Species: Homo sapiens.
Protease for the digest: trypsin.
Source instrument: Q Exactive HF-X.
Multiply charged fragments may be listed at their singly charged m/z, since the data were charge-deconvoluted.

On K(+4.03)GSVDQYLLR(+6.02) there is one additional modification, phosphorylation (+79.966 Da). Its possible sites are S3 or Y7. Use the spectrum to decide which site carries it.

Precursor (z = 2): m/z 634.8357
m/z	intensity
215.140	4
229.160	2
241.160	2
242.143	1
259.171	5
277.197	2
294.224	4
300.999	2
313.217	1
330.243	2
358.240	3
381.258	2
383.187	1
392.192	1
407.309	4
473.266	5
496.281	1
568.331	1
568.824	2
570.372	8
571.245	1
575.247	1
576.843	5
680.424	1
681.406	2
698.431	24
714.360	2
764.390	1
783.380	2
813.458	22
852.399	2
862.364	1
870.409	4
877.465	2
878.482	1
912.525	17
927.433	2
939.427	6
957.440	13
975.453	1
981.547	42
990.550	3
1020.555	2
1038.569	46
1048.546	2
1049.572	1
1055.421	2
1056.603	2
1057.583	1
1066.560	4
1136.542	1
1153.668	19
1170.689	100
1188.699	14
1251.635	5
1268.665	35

The fragment evidence, y5 at 698.431, y6 at 813.458 and y7 at 912.525, agrees with S3 but not with Y7. It is on S3, making the peptide K(+4.03)GS(+79.97)VDQYLLR(+6.02).

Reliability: near certain
Marked peaks:
259.171	b3-98
277.197	y2-17
294.224	y2
358.240	b4-98
407.309	y3
473.266	b5-98
570.372	y4
571.245	b5
681.406	y5-17
698.431	y5
764.390	b7-98
813.458	y6
862.364	b7
912.525	y7
957.440	b8-18
975.453	b8
981.547	y8-98
990.550	b9-98
1038.569	y9-98
1136.542	y9
1268.665	parent